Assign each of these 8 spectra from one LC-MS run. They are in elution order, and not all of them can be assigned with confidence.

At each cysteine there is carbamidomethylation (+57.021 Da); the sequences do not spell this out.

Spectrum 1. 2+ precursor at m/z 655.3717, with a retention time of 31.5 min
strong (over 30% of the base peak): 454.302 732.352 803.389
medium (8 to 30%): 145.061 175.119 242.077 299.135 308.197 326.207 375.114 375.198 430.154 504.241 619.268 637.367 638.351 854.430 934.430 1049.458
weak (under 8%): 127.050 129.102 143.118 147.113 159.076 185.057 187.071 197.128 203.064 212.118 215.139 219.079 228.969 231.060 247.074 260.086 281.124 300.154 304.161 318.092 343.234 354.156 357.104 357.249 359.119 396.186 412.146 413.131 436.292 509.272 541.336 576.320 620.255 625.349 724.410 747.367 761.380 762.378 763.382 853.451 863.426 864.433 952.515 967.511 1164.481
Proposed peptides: unknown
Observed mass: 1308.729 Da

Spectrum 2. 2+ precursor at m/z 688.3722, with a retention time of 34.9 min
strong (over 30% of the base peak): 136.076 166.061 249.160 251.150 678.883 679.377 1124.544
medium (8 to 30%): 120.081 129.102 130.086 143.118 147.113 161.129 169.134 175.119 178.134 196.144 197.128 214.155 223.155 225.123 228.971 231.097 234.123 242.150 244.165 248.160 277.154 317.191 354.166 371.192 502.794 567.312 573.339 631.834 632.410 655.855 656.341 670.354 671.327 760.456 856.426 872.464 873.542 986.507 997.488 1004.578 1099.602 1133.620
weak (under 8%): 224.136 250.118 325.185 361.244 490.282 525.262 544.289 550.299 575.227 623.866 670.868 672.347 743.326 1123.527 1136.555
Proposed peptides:
  LYLNSLQHYPK (prob. 99%)
Share of listed intensity explained: 26% | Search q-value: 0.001 | Observed mass: 1374.730 Da | Order taken from the database: S5-L6, H8-Y9
Fragment matches: y1-H2O (129.102), y1-NH3 (130.086), imm(Y) (136.076), y1 (147.113), y2 (244.165), a2 (249.160), b2 (277.154), y4 (544.289), y9++ (550.299), y10++ (631.834), y5 (672.347), y7 (872.464), y8 (986.507)

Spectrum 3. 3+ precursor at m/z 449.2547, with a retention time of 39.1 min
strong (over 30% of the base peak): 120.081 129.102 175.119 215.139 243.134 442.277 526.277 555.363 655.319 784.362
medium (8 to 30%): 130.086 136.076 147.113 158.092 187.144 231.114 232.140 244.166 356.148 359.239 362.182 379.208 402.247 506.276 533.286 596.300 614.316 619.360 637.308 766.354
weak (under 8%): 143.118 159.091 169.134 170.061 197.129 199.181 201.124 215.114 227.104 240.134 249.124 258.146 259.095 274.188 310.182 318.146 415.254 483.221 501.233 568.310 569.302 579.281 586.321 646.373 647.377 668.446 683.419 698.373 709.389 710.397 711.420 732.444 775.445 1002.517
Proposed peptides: no peptide assigned
Observed mass: 1344.742 Da

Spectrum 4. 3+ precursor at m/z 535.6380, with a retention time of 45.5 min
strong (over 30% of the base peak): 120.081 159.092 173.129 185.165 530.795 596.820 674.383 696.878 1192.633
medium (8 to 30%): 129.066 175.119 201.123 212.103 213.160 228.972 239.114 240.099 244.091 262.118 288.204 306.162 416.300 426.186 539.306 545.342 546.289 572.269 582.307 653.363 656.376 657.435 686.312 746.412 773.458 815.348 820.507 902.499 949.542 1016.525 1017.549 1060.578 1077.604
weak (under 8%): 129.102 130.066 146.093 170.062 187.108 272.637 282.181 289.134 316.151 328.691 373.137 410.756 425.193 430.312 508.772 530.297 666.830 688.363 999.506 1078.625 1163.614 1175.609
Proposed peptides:
  IVSIDQEYNLK(+14.02)LR (prob. 75%)
Observed mass: 1603.892 Da
Fragment matches: internal-SI-CO (173.129), y1 (175.119), a2 (185.165), internal-VS (187.108), internal-SI (201.123), b2 (213.160), internal-DQ (244.091), b3-H2O (282.181), y2 (288.204), internal-SID (316.151), internal-DQE (373.137), y6++ (410.756), y3 (430.312), y8-H2O++ (530.297), y8-NH3++ (530.795), y8++ (539.306), y9++ (596.820), y10++ (653.363), y5 (657.435), y11-NH3++ (688.363), y11++ (696.878), y12++ (746.412), y6 (820.507), y7 (949.542), y8-NH3 (1060.578), y8 (1077.604), y9 (1192.633)

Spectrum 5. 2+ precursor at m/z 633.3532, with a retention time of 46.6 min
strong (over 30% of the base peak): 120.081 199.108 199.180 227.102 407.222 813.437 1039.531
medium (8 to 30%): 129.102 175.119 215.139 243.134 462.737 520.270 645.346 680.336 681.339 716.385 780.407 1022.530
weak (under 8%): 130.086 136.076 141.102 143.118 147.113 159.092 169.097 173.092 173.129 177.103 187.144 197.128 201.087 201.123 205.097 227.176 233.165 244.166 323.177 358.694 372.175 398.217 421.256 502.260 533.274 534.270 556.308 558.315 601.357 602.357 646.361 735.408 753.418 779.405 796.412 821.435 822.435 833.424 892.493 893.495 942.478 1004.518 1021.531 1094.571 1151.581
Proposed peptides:
  LIPEPASHFVR (prob. 99%)
Share of listed intensity explained: 70% | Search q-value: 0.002 | Observed mass: 1264.692 Da | Order taken from the database: F9-V10
Fragment matches: imm(F) (120.081), internal-PA-CO (141.102), internal-PA (169.097), y1 (175.119), internal-PE-CO (199.108), a2 (199.180), internal-PE (227.102), b2 (227.176), y5++ (323.177), y6++ (358.694), y7-H2O++ (398.217), y7++ (407.222), y3 (421.256), y8-H2O++ (462.737), y9++ (520.270), y4 (558.315), y5 (645.346), y6 (716.385), y7-NH3 (796.412), y7 (813.437), y8 (942.478), y9-H2O (1021.531), y9 (1039.531)

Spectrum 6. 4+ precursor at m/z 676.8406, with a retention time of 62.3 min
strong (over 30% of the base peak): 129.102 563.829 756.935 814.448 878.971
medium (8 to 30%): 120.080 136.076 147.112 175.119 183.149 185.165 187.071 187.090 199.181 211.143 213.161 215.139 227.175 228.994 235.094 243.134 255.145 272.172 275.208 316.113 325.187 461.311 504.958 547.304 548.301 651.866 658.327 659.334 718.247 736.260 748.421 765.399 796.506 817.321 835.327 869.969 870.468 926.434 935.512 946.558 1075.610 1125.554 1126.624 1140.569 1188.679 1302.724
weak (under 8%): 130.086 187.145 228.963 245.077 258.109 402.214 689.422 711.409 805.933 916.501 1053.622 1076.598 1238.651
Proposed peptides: none found
Observed mass: 2703.333 Da

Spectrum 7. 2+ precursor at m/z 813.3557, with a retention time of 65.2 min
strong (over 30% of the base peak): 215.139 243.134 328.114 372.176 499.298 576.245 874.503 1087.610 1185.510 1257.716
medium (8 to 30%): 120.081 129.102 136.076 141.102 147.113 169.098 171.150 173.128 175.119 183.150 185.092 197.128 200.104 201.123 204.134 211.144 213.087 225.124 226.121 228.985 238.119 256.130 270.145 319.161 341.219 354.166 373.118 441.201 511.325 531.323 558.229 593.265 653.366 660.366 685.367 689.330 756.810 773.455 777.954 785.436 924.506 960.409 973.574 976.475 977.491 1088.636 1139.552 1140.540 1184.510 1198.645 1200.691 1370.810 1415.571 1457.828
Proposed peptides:
  IPDDPQSWWYM(+31.99)R (prob. 15%)
  IPDDPQSW(+31.99)WYMR (prob. 10%)
  IPDDPQSWW(+31.99)YMR (prob. 10%)
The site of the modification is ambiguous.
Observed mass: 1624.697 Da
Fragment matches (best match): imm(Y) (136.076), y1 (175.119), a2 (183.150), b2 (211.144), b4 (441.201), y8++ (593.265), y11++ (756.810), y6 (960.409), y8 (1185.510), y10 (1415.571)

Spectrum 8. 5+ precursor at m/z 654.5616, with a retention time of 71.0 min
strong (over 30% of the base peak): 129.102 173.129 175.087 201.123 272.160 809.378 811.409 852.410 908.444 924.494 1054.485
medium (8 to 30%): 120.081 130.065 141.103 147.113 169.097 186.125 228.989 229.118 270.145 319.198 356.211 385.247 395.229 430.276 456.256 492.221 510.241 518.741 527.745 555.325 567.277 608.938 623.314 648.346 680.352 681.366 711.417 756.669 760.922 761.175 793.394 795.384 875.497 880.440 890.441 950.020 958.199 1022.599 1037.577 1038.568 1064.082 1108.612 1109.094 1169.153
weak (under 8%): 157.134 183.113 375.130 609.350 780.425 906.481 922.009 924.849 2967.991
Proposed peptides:
  IDPATFTGKPIDLGGLAVREFSTGLGVVHTAK isolated at M+1 (prob. 90%)
Share of listed intensity explained: 20% | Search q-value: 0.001 | Observed mass: 3267.772 Da (M+1 peak) | Order taken from the database: I1-D2, P3-K9, P10-I11, D12-L13, G14-L25, G26-V27, T30-A31
Fragment matches: imm(F) (120.081), y1-H2O (129.102), y1 (147.113), a2 (201.123), b2 (229.118), y3 (319.198), y7++ (356.211), y4 (456.256), y5 (555.325), y7 (711.417), y19++ (950.020), y21++ (1064.082), y23++ (1169.153)

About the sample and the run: Experimental condition: organism: Metallosphaera javensis; material: whole cells; treatment: none (host monoculture). The proteins were cleaved with trypsin. Measured on Orbitrap Exploris 480 (HCD).